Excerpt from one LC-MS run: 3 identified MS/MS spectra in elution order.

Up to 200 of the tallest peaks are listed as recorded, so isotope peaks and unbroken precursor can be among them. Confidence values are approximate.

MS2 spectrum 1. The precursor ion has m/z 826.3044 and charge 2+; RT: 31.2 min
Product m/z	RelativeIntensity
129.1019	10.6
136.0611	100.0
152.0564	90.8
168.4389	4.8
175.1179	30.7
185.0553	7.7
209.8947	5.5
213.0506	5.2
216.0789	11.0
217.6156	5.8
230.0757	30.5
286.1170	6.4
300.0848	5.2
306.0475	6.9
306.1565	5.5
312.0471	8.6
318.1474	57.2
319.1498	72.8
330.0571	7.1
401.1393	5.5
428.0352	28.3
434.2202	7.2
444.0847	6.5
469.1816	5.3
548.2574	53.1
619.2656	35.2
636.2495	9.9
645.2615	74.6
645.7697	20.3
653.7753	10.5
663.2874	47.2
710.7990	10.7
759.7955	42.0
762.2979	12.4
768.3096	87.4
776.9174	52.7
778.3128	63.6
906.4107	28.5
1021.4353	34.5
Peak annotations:
mz,ion
175.12,y(1)
306.16,y(2)
434.22,y(3)
548.26,y(4)
663.29,y(5)
778.31,y(6)
906.41,y(7)
1021.44,y(8)
230.08,b(2)
619.27,y(10)-H3PO4^2+
759.80,y(12)-H2O^2+
213.05,b(2)-NH3
300.08,b(3)-NH3
Top candidate: DNSS[+79.9663]FDKDDNQMR (90%) or DNS[+79.9663]SFDKDDNQMR (10%)
Calculated mass: 1650.5981 Da; Species: Homo sapiens; Precursor neutral mass: 1650.594 Da

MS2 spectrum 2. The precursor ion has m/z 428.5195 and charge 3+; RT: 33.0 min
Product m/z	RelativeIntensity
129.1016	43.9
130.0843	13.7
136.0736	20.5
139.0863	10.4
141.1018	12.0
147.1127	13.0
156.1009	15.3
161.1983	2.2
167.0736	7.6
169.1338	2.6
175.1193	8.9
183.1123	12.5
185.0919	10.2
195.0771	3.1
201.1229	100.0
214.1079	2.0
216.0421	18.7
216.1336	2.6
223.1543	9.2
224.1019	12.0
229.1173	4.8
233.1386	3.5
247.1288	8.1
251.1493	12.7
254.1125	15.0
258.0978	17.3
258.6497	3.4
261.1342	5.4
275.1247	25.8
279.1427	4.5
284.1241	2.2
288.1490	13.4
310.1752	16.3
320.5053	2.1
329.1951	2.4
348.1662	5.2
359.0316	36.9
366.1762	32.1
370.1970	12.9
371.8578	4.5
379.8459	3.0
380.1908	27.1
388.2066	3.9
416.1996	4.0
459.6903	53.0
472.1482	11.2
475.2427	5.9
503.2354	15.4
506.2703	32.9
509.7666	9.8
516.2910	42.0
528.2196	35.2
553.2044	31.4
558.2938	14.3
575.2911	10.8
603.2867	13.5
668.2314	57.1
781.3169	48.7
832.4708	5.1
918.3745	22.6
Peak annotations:
mz,ion
147.11,y(1)
310.18,y(2)
553.20,y(3)
668.23,y(4)
781.32,y(5)
918.37,y(6)
459.69,y(6)^2+
528.22,y(7)^2+
229.12,b(2)
366.18,b(3)
503.24,b(4)
129.10,y(1)-H2O
130.08,y(1)-NH3
348.17,b(3)-H2O
201.12,a(2)
475.24,a(4)
223.15,int. IH-CO
247.13,int. HH-CO
251.15,int. IH
275.12,int. HH
388.21,int. IHH
472.15,int. IDY[+79.9663]
136.07,immonium Y
216.04,immonium Y(ph)
Top candidate: DIHHIDY[+79.9663]YK (98%)
Calculated mass: 1282.5384 Da; Species: Homo sapiens; Precursor neutral mass: 1282.537 Da

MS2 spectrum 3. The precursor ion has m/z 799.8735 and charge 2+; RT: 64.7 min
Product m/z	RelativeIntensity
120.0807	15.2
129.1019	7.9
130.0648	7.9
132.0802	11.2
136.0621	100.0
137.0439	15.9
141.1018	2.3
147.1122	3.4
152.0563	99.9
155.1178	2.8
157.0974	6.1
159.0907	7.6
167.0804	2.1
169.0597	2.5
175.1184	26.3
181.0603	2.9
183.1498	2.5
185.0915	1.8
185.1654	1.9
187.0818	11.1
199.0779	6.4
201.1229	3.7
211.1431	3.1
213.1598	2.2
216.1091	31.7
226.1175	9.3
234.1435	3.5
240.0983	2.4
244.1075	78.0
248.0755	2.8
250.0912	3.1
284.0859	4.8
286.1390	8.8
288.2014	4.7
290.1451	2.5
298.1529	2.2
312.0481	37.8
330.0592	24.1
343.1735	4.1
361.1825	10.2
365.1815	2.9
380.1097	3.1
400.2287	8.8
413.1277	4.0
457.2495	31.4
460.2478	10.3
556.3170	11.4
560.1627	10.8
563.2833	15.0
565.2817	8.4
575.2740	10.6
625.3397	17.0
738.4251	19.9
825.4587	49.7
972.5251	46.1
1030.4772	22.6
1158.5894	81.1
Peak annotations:
mz,ion
175.12,y(1)
400.23,y(3)
457.25,y(4)
556.32,y(5)
244.11,b(2)
343.17,b(3)
625.34,y(6)-H3PO4
738.43,y(7)-H3PO4
825.46,y(8)-H3PO4
972.53,y(9)-H3PO4
1158.59,y(11)-H3PO4
216.11,a(2)
129.10,int. VG-CO
157.10,int. VG
201.12,int. SL
226.12,int. PQ
286.14,int. VGE
120.08,immonium F
159.09,immonium W
Top candidate: GWVGEFSLS[+79.9663]VGPQR (99%)
Calculated mass: 1597.7290 Da; Species: Homo sapiens; Precursor neutral mass: 1597.732 Da

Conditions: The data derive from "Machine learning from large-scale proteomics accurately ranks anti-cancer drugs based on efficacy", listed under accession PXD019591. The sample analysed here came from Homo sapiens. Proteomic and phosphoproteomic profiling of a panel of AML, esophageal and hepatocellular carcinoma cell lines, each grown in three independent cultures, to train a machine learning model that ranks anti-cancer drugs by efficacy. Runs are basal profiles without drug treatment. Sample details: material: cancer cell line. Digested with trypsin. MS used: Q Exactive Plus.